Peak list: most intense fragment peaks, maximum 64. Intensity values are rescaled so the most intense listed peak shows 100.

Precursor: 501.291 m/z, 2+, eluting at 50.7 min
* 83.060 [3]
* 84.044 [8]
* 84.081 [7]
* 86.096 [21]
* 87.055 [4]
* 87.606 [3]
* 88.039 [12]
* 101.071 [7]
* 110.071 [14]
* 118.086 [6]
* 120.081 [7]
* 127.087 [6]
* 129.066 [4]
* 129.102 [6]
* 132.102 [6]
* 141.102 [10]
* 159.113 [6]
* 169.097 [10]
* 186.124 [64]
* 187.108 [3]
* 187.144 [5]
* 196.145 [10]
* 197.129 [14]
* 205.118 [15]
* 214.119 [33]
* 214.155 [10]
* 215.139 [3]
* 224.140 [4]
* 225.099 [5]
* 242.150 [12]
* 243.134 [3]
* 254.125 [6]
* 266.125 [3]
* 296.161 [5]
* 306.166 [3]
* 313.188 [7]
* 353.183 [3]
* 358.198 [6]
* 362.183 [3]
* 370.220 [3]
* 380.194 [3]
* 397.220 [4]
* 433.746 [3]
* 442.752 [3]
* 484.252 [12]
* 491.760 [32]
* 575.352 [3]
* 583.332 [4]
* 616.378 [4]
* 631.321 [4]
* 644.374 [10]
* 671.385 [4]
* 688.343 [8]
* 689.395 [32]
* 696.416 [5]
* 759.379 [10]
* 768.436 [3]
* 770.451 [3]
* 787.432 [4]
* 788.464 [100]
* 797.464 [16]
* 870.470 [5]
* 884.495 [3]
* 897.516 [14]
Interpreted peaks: immonium L/I 86.10, a1+ 87.06, y1+ 118.09, a2+ 186.12, y2-H2O+ 187.11, int. LT-CO 187.14, int. LT-H2O 197.13, y2+ 205.12, b2+ 214.12, int. LT 215.14, b3-NH3+ 296.16, y3+ 306.17, b3+ 313.19, int. VNR 370.22, b8-H2O++ 433.75, b8++ 442.75, y5+ 575.35, b5+ 583.33, y6-H2O+ 671.39, y6+ 689.40, b6+ 696.42, y7-H2O+ 770.45, y7+ 788.46, b7+ 797.46, b8+ 884.50
Proposed sequence: NVVNRLTSV
Probability correct: 99%
Chemical formula: C42H76N14O14
Theoretical neutral mass: 1000.5665 Da
Share of listed intensity explained: 56%
Bonds covered: 7 of 8
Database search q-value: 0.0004
Protein: Transformation/transcription domain-associated protein (TRRAP, Q9Y4A5)
Location: 1443-1451
Taxon: Homo sapiens
Residues whose order the peaks leave open: N1-V2

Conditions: The sample was taken from Homo sapiens. The study characterises the HLA class I immunopeptidome of an Ewing sarcoma cell line expressing HLA-A*02:01 to find presented epitopes of the tumour-associated antigen LOXHD1. Cells were analysed before and after interferon gamma exposure, and the eluted peptides were fractionated into pools before LC-MS. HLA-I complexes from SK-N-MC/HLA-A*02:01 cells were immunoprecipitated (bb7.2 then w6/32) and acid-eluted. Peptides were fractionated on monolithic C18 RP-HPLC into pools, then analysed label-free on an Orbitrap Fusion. Sample conditions: run type: fraction series; strain: SK-N-MC expressing HLA-A*02:01; material: cells; health: Ewing sarcoma; treatment: interferon gamma; dose: 100 IU/mL; time: 24 h; extract: HLA class I peptides (bb7.2 immunoprecipitation); fraction: 8. These peptides were analyzed without prior protease digestion. Tandem mass spectra were obtained on Orbitrap Fusion by means of HCD fragmentation.